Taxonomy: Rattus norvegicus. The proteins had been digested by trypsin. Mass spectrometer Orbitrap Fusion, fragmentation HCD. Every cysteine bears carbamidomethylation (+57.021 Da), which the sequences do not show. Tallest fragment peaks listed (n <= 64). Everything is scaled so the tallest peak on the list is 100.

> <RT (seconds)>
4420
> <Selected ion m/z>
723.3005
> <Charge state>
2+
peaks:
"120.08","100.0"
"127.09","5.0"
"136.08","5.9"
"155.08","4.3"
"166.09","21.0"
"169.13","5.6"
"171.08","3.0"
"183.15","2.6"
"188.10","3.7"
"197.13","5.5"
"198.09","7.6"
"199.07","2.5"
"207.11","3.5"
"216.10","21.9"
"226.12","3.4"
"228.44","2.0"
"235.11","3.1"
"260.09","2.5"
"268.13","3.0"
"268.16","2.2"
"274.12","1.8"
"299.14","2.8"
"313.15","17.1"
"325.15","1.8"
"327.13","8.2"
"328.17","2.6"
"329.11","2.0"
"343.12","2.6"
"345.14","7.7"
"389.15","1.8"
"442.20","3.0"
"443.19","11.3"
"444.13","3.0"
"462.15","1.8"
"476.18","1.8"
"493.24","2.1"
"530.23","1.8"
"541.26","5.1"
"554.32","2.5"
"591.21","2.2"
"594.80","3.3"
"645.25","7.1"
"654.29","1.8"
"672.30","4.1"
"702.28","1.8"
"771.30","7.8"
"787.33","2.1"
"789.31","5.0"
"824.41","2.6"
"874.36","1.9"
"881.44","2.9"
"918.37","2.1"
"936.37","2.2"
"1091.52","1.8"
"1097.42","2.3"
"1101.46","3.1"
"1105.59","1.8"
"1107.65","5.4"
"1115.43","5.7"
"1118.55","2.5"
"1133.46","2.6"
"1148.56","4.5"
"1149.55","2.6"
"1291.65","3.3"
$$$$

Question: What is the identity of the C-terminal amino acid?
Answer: It is phenylalanine (F).

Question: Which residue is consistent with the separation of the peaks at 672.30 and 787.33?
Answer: The two peaks differ by 115.03; this matches aspartate (D), residue mass 115.03.

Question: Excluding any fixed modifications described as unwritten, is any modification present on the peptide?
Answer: Negative.

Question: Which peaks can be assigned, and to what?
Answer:
y1 +F 166.09
y2 +F 313.15
y10 1101.46
b2 +NT 216.10
b3 +E 345.14
b5 +PV 541.26
b6 +M 672.30
b7 +D 787.33
b8 +S 874.36
b2-18 198.09
b2-17 199.07
b3-18 327.13
b6-18 654.29
b11-18 1115.43
a2 188.10
int(PV-28) 169.13
int(PV) 197.13
int(SF-28) 207.11
int(SF) 235.11
int(SDG) 260.09
int(PVM) 328.17
int(PVMD) 443.19
int(PVMDSD) 645.25
immonium F 120.08

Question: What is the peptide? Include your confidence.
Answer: NTEPVMDSDGSFF [0.99]

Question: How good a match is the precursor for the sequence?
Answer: The calculated m/z comes out at 723.2981, for an error of +3.3 ppm.

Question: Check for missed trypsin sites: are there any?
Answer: None.

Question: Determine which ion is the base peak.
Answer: Peak at m/z 120.08, assigned immonium F: the immonium ion of phenylalanine.

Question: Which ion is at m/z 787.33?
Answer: The signal at m/z 787.33 is annotated b7: the first 7 residues (NTEPVMD), charge 1+.